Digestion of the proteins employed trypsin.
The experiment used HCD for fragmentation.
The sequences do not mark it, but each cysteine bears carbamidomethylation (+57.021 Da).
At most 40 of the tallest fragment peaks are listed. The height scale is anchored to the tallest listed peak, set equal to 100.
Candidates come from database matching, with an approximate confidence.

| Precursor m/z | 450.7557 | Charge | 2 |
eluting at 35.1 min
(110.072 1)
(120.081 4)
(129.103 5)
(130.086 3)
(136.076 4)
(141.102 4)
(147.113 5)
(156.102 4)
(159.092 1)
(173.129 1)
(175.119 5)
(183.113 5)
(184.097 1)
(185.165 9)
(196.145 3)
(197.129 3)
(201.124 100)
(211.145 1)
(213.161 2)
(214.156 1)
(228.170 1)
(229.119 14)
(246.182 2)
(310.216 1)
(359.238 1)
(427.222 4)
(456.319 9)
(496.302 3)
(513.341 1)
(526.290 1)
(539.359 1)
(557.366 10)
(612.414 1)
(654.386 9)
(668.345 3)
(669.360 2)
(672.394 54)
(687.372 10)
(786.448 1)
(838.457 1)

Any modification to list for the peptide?
No, none.

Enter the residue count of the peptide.
Residues: 8.

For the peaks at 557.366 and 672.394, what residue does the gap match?
The match is aspartate (D): gap 115.028, residue mass 115.027.

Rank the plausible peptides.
{"DIDTPLVK": 0.99}

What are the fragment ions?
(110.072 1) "none"
(120.081 4) "none"
(129.103 5) "y1-H2O"
(130.086 3) "y1-NH3"
(136.076 4) "none"
(141.102 4) "none"
(147.113 5) "y1"
(156.102 4) "none"
(159.092 1) "none"
(173.129 1) "none"
(175.119 5) "none"
(183.113 5) "none"
(184.097 1) "none"
(185.165 9) "int(LV-CO)"
(196.145 3) "none"
(197.129 3) "none"
(201.124 100) "a2"
(211.145 1) "int(PL)"
(213.161 2) "int(LV)"
(214.156 1) "none"
(228.170 1) "y2-H2O"
(229.119 14) "b2"
(246.182 2) "y2"
(310.216 1) "int(PLV)"
(359.238 1) "none"
(427.222 4) "int(IDTP)"
(456.319 9) "y4"
(496.302 3) "none"
(513.341 1) "none"
(526.290 1) "none"
(539.359 1) "y5-H2O"
(557.366 10) "y5"
(612.414 1) "none"
(654.386 9) "y6-H2O"
(668.345 3) "none"
(669.360 2) "none"
(672.394 54) "y6"
(687.372 10) "none"
(786.448 1) "none"
(838.457 1) "none"

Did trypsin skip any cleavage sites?
The peptide contains none.

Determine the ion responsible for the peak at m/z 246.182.
Ion: y2. m/z: 246.182. Corresponds to the last 2 residues (VK), charge 1+.

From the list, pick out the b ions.
b2.